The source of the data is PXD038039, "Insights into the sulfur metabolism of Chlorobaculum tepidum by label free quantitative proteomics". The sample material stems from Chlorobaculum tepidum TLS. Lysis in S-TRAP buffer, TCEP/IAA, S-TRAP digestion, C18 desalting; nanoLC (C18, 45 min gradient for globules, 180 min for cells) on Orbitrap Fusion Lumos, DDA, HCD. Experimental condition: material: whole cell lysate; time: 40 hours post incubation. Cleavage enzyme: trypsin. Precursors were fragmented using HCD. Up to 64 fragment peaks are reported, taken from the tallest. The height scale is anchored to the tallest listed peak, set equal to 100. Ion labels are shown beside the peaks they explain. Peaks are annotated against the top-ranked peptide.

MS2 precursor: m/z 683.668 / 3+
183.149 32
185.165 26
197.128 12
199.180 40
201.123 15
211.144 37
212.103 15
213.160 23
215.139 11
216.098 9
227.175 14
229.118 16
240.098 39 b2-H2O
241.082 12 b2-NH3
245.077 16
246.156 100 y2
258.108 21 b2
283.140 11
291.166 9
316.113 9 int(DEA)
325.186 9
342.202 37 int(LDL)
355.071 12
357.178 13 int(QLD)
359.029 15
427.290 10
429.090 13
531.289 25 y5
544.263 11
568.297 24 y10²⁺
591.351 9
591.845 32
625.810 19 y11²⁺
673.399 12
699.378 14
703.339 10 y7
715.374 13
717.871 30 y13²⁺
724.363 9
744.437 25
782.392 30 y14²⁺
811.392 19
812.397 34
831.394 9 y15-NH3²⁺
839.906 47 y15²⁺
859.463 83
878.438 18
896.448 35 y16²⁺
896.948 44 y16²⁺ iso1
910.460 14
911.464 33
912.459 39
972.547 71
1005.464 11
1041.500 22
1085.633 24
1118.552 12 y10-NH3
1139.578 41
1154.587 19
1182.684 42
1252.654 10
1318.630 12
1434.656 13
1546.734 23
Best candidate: EQLDEALDLYRGDGIDAR
Confidence in the match: very strong, 99%
Alternatives: -
Mods: none
Elemental formula: C86H137N25O33
Calculated monoisotopic mass: 2047.9811 Da
Matched intensity: 34%
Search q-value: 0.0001
Source protein: Metal-binding protein (CT1336, Q8KCS7)
Location: 17-34
Species: Chlorobaculum tepidum
Measured neutral mass: 2047.982 Da
Residues the ladder does not order: E1-Q2, A6-L7, L9-R11, G12-D13, G14-D16, A17-R18
Another precursor seems to contribute: NAPLIDATLQGVR, charge 2, m/z 684.39; its peaks: b3 283.140, y6 673.399, y7 744.437, y8 859.463, y9 972.547, y10 1085.633, y11 1182.684